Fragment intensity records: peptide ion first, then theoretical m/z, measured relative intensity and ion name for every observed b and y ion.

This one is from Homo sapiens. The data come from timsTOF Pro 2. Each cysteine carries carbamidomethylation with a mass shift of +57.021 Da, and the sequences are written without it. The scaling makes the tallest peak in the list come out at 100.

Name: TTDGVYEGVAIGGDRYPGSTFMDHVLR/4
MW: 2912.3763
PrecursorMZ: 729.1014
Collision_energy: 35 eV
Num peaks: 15
459.237 48 y7^2
509.761 61 y8^2
524.330 30 y4
639.357 30 y5
875.920 15 y15^2
904.431 100 y16^2
904.926 75 b18^2
960.973 26 y17^2
996.491 49 y18^2
1074.536 37 y20^2
1139.058 27 y21^2
1162.567 58 y10
1163.558 67 b12
1220.579 37 b13
1220.589 26 y22^2

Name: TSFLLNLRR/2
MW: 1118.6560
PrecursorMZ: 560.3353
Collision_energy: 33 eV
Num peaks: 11
331.220 38 y2
336.155 100 b3
444.304 89 y3
449.239 95 b4
558.347 73 y4
562.324 93 b5
671.431 77 y5
784.515 30 y6
931.584 62 y7
945.552 30 b8
1018.616 15 y8

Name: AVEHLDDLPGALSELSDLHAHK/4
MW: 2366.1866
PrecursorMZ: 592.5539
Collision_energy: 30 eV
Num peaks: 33
303.180 24 y5^2
355.209 22 y3
390.680 58 b7^2
404.209 15 y7^2
437.214 70 b4
460.751 28 y8^2
492.268 18 y4
524.259 20 b10^2
550.298 21 b5
559.777 27 b11^2
568.788 51 y10^2
605.352 46 y5
625.330 16 y11^2
659.836 27 b13^2
660.849 16 y12^2
665.325 62 b6
689.360 41 y13^2
720.379 41 y6
737.886 37 y14^2
780.352 100 b7
807.411 48 y7
824.415 8 b16^2
893.436 71 b8
920.495 51 y8
938.470 8 b18^2
990.489 35 b9
1034.526 8 y19^2
1047.510 26 b10
1049.537 41 y9
1118.548 23 b11
1136.569 7 y10
1249.654 27 y11
1377.712 8 y13